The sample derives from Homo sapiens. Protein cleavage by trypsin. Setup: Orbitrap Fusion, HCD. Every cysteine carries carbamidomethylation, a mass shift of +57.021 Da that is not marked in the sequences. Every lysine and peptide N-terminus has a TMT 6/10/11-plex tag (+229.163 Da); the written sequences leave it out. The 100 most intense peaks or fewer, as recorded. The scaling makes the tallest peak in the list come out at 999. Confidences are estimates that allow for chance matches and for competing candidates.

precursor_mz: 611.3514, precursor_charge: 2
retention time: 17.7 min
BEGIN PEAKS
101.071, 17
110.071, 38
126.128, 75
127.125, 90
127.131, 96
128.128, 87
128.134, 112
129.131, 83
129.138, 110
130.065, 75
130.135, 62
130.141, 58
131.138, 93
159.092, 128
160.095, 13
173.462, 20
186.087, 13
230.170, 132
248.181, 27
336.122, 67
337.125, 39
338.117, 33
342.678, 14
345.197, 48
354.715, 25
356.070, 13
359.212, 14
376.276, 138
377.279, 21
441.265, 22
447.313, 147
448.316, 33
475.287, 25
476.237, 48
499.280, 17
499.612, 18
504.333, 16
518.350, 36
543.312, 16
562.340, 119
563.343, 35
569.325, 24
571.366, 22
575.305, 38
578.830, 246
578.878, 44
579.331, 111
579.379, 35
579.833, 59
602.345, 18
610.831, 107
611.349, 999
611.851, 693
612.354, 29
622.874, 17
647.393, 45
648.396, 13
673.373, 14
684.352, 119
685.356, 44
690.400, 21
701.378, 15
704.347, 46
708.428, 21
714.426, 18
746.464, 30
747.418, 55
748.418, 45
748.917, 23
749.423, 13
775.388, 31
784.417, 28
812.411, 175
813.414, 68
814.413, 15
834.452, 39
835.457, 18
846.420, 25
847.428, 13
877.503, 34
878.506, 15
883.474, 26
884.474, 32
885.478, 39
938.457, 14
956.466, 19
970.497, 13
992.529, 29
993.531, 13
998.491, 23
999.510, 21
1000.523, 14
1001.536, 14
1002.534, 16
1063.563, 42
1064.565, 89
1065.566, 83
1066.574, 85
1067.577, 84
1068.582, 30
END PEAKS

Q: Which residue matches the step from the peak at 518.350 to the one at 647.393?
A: Observed 129.043, residue mass 129.043, matched to glutamate (E).

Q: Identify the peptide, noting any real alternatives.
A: DMVEAAK 99%

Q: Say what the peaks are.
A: 376.276 y1, 447.313 y2, 518.350 y3, 647.393 y4, 746.464 y5, 877.503 y6, 345.197 b1, 476.237 b2, 575.305 b3, 704.347 b4, 775.388 b5, 846.420 b6, 602.345 precursor-H2O++, 611.349 precursor++, 230.170 whole tag, 126.128 reporter ion, 127.125 reporter ion, 127.131 reporter ion, 128.128 reporter ion, 128.134 reporter ion, 129.131 reporter ion, 129.138 reporter ion, 130.135 reporter ion, 130.141 reporter ion, 131.138 reporter ion, 377.279 y1 isotope, 448.316 y2 isotope, 611.851 precursor++ isotope, 612.354 precursor++ 2nd isotope, 648.396 y4 isotope, 847.428 b6 isotope, 878.506 y6 isotope

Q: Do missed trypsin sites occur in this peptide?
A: Count: 0.